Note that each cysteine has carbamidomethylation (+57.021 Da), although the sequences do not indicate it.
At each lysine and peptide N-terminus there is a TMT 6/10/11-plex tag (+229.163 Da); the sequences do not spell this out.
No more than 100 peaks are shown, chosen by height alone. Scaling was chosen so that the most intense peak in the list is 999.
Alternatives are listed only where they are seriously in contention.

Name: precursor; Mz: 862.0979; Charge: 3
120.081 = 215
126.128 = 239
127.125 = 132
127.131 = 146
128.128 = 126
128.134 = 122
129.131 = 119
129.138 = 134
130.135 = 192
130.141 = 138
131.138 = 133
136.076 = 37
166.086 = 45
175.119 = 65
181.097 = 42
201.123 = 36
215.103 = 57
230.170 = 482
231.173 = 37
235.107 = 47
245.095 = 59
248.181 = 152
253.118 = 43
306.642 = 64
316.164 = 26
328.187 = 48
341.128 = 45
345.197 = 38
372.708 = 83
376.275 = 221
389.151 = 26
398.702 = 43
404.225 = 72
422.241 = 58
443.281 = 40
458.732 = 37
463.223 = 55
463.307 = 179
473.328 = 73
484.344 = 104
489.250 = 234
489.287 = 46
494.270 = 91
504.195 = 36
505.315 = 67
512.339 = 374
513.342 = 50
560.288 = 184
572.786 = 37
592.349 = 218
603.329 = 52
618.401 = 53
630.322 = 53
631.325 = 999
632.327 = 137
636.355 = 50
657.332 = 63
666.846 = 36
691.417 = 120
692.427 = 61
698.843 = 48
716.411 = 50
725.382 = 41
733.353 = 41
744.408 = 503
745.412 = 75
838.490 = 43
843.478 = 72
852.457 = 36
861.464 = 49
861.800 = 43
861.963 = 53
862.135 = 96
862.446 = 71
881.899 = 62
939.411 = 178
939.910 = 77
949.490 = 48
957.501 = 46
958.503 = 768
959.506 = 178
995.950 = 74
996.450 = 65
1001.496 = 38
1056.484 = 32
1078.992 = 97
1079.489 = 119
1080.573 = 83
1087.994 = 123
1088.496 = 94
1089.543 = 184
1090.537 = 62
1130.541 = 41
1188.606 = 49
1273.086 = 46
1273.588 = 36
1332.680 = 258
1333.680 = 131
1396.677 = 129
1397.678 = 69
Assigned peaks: 166.086 is y1 +F, 253.118 is y2 +S, 1396.677 is y10, 698.843 is y10++, 489.250 is b3 +SGD, 560.288 is b4 +A, 631.325 is b5 +A, 744.408 is b6 +I, 843.478 is b7 +V, 958.503 is b8 +D, 1089.543 is b9 +M, 1188.606 is b10 +V, 235.107 is y2-H2O, 1332.680 is y10-CH4SO, 666.846 is y10-CH4SO++, 603.329 is a5, 716.411 is a6, 215.103 is internal VD, 245.095 is internal PM[Oxidation], 328.187 is internal IVD, 389.151 is internal CVE, 504.195 is internal PM[Oxidation]CV, 512.339 is internal PGK, 120.081 is imm F, 230.170 is whole tag, 126.128 is reporter ion, 127.125 is reporter ion, 127.131 is reporter ion, 128.128 is reporter ion, 128.134 is reporter ion, 129.131 is reporter ion, 129.138 is reporter ion, 130.135 is reporter ion, 130.141 is reporter ion, 131.138 is reporter ion, 231.173 is whole tag isotope, 513.342 is internal PGK isotope, 632.327 is b5 isotope, 745.412 is b6 isotope, 959.506 is b8 isotope, 1090.537 is b9 isotope, 1333.680 is y10-CH4SO isotope, 1397.678 is y10 isotope
Candidate: SGDAAIVDMVPGKPM[Oxidation]CVESF (75%); else SGDAAIVDMVPGKP[Oxidation]MCVESF (20%)

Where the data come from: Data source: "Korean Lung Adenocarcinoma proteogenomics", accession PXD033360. The sample was obtained from Homo sapiens. Sample conditions: material: lung tissue; clinical group: never-smoker lung adenocarcinoma without EGFR or ALK alteration; extract: tryptic peptides, high-pH reversed-phase fraction, global proteome; fraction: 15. Proteins were digested with trypsin. The fragmentation method was HCD, and the measurements were made on Q Exactive.